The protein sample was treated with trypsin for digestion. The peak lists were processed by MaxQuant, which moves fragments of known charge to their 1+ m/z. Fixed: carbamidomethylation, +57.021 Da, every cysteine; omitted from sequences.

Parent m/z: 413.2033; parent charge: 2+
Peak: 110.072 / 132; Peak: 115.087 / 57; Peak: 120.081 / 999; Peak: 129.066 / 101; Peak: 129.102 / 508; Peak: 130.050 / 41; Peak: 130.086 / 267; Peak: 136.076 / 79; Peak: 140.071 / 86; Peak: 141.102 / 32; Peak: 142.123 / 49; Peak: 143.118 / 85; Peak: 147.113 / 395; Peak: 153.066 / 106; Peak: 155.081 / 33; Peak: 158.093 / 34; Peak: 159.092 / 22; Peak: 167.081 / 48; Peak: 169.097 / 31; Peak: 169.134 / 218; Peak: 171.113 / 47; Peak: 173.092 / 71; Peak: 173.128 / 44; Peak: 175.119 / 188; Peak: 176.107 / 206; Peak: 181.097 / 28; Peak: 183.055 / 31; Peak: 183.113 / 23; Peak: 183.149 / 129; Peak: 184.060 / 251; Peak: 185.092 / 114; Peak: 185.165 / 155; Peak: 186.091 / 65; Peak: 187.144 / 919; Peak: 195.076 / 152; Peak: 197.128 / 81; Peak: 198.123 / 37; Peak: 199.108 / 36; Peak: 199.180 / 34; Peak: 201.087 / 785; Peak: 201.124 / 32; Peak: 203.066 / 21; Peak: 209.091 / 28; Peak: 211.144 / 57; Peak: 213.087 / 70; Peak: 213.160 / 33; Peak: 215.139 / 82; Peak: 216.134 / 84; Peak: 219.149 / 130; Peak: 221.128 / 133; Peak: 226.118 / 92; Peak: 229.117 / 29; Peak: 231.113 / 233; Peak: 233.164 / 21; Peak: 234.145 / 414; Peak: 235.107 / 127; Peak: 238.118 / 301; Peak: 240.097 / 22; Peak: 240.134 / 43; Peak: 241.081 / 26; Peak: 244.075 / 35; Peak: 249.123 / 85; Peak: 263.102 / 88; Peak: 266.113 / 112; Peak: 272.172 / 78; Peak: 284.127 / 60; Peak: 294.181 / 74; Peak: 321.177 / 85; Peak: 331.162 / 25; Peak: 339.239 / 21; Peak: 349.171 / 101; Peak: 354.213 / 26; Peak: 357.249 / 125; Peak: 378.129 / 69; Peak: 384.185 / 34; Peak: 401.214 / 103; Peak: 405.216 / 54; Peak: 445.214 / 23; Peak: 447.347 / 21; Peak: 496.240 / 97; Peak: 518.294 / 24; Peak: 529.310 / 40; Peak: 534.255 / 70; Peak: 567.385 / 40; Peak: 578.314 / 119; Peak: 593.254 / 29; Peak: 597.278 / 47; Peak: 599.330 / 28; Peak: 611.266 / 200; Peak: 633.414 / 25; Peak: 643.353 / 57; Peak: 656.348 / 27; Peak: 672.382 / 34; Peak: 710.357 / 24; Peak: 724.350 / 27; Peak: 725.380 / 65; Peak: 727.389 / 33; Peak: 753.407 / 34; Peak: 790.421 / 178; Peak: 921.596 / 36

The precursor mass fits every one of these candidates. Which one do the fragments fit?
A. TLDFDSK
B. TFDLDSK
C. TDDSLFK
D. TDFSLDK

The answer is A.

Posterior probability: 99%
Labelled peaks:
120.08 → immonium F
129.10 → y1-H2O
130.09 → y1-NH3
147.11 → y1
187.14 → a2
197.13 → b2-H2O
215.14 → b2
216.13 → y2-H2O
234.15 → y2
331.16 → y3-H2O
349.17 → y3
378.13 → internal DFD
496.24 → y4
593.25 → y5-H2O
611.27 → y5
724.35 → y6